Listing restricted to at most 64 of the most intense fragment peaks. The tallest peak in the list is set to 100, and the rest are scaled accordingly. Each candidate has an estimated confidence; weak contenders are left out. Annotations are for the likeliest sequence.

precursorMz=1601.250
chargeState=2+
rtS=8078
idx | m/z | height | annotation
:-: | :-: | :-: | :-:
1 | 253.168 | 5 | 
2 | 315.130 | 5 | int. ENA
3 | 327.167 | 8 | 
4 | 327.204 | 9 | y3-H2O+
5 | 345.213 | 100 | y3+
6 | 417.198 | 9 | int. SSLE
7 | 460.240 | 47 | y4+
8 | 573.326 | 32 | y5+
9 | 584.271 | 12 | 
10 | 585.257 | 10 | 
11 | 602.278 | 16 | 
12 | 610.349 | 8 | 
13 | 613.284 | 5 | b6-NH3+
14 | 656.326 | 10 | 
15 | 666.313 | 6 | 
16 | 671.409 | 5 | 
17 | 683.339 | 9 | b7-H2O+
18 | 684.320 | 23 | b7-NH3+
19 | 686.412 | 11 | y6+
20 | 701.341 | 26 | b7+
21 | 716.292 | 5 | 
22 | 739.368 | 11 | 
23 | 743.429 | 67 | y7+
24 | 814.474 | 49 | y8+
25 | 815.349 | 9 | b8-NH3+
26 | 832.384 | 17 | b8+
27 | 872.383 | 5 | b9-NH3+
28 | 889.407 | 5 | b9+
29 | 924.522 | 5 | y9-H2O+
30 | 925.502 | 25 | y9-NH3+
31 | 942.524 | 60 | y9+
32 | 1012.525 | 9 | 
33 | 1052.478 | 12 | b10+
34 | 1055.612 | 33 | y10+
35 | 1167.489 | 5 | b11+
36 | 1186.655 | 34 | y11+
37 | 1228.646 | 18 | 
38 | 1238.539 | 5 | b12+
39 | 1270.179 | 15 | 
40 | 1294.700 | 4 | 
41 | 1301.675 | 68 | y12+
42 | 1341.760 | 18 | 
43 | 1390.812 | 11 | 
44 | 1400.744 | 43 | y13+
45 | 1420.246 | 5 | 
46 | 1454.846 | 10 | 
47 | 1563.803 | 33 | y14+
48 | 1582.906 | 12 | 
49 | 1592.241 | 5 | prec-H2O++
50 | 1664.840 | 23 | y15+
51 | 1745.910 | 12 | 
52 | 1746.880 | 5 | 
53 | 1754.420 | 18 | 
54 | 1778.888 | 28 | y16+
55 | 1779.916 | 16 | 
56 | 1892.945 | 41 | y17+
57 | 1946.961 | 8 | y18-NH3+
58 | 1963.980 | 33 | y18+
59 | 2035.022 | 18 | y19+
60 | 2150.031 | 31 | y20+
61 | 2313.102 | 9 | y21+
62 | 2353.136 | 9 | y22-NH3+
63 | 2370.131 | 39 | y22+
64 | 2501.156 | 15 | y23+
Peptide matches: {"VSSLENAMGYDAANNTYVDMIQAGIIDPTK": "99%"}
PTMs: none | Elemental formula: C137H217N35O49S2 | Bonds covered: 21 of 29 | Source protein: Heat shock protein 60 (NEMVEDRAFT_v1g178049, A7RHS7)

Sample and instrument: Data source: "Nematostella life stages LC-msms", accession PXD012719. Species of origin: Nematostella vectensis. Peptides were generated by digestion with trypsin. Setup: Q Exactive, HCD.